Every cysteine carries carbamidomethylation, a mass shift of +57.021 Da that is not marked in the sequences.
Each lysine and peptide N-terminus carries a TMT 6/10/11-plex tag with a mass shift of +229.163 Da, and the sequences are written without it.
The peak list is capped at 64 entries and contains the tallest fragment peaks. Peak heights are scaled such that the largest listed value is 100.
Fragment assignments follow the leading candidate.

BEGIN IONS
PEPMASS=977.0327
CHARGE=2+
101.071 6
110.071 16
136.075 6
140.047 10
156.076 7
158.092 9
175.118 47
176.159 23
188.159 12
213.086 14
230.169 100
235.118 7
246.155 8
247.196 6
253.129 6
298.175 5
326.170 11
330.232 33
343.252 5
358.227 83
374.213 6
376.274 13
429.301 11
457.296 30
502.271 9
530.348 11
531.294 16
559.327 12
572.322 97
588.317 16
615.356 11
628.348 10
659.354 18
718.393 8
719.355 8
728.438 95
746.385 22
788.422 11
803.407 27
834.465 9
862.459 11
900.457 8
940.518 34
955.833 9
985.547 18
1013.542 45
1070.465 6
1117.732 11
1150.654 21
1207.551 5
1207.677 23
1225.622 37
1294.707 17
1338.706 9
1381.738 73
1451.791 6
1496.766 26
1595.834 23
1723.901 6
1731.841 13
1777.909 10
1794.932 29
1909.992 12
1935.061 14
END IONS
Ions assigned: 101.071 Imm-Q, 158.092 y1-NH3, 175.118 y1, 213.086 int. PD, 230.169 intact tag, 246.155 y2, 326.170 int. LPD, 330.232 a1, 358.227 b1, 374.213 y3, 429.301 a2, 457.296 b2, 502.271 y4, 572.322 b3, 615.356 y5, 659.354 b4, 718.393 a5, 728.438 y6, 746.385 b5, 803.407 b6, 900.457 b7, 940.518 y8, 985.547 a8, 1013.542 b8, 1150.654 y10, 1207.677 y11, 1225.622 b10, 1294.707 y12, 1338.706 b11, 1381.738 y13, 1451.791 b12, 1496.766 y14, 1595.834 y15
Candidate: QVDSSGPLPDILQQAR
Probability correct: 99%
Elemental formula: C81[13C]4H142N23[15N]O28 | Calculated mass: 1952.0530 Da | Backbone bonds with an ion: 14 of 15 | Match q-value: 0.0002 | Measured neutral mass: 1952.051 Da | Order not shown by the fragments: P9-D10

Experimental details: The material is from Nematostella vectensis. Experimental condition: material: decellularized mesoglea (extracellular matrix). Proteins were cut into peptides with trypsin. For these measurements the instrument was Q Exactive.